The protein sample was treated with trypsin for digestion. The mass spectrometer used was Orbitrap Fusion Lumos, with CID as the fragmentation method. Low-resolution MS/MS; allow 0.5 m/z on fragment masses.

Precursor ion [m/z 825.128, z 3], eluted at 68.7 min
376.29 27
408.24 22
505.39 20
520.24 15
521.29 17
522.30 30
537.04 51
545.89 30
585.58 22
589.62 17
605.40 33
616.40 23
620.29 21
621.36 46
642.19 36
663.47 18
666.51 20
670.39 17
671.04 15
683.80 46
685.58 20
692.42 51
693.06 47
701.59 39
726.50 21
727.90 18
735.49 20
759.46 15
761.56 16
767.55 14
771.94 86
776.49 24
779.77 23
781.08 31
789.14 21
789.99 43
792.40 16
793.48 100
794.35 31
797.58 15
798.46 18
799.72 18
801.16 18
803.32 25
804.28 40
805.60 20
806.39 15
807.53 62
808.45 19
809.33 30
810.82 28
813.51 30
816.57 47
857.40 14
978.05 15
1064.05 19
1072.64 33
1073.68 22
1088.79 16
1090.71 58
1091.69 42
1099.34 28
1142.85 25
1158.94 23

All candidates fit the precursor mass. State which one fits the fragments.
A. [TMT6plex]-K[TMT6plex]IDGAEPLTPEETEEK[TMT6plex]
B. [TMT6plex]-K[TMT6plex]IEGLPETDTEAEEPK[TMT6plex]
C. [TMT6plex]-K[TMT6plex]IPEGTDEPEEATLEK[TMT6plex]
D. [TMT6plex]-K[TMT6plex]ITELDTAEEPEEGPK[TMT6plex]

A.

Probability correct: 99%
Explained peaks: y1+ 376.29 | b3++ 408.24 | y2+ 505.39 | b6++ 537.04 | y7++ 545.89 | b7++ 585.58 | y3-H2O+ 616.40 | b8++ 642.19 | b9++ 692.42 | y10++ 701.59 | y4+ 735.49 | b3-NH3+ 798.46 | b11++ 805.60 | b6+ 1072.64 | b6+ M+1 1073.68 | y7+ 1090.71 | y7+ M+1 1091.69